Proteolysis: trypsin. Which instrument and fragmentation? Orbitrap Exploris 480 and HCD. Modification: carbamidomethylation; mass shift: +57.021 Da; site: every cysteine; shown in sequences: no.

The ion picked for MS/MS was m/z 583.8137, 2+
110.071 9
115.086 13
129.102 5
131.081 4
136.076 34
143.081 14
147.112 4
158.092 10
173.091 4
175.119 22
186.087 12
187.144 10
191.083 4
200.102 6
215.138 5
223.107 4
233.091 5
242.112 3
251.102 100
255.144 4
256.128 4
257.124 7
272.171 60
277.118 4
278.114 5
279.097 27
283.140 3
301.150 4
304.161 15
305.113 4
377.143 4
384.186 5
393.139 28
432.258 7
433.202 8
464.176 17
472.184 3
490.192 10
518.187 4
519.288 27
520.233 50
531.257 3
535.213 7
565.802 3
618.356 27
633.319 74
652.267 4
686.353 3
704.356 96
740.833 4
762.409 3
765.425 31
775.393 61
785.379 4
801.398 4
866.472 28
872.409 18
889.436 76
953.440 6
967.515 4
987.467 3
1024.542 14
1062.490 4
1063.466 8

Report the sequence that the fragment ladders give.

The neutral mass calculated from the precursor m/z 583.8137 and charge 2+ is 1165.613 Da.

For the y series, read from the C-terminus and start from water plus a proton (19.018):
y1 175.119: +156.101 = R
y 432.258: +257.139 = possibly E + K, or R + T (order not shown)
y 519.288: +87.030 = S
y 618.356: +99.068 = V
y 765.425: +147.069 = F
y 866.472: +101.047 = T
y 967.515: +101.043 = T
y 1024.542: +57.027 = G
From the last y ion to the whole peptide (MH+): 142.08 = a gap consistent with A + A

From the N-terminus, the b series, with one proton (1.007) as its origin:
b2 143.081: +142.074 = a gap consistent with A + A
b3 200.102: +57.021 = G
b4 301.150: +101.048 = T

These singly charged ions give only part of the sequence: <gap 142.074>GTTFVS<gap 257.139>R.

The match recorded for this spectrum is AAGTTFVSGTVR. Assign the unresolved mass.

- AA: calculated 142.074, observed 142.074
- GTV: calculated 257.138, observed 257.139
The peptide's calculated mass is 1165.609 Da.

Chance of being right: 0.99
Marked peaks: 175.119 -> y1 | 432.258 -> y4 | 519.288 -> y5 | 618.356 -> y6 | 765.425 -> y7 | 866.472 -> y8 | 967.515 -> y9 | 1024.542 -> y10 | 143.081 -> b2 | 200.102 -> b3 | 301.150 -> b4 | 158.092 -> y1-NH3 | 283.140 -> b4-H2O | 384.186 -> b5-H2O | 531.257 -> b6-H2O | 115.086 -> a2
Apparently also in the isolation window: DYNAALSEER (2+), giving 279.097 -> b2 | 304.161 -> y2 | 393.139 -> b3 | 433.202 -> y3 | 464.176 -> b4 | 520.233 -> y4 | 535.213 -> b5 | 633.319 -> y5 | 704.356 -> y6 | 775.393 -> y7 | 889.436 -> y8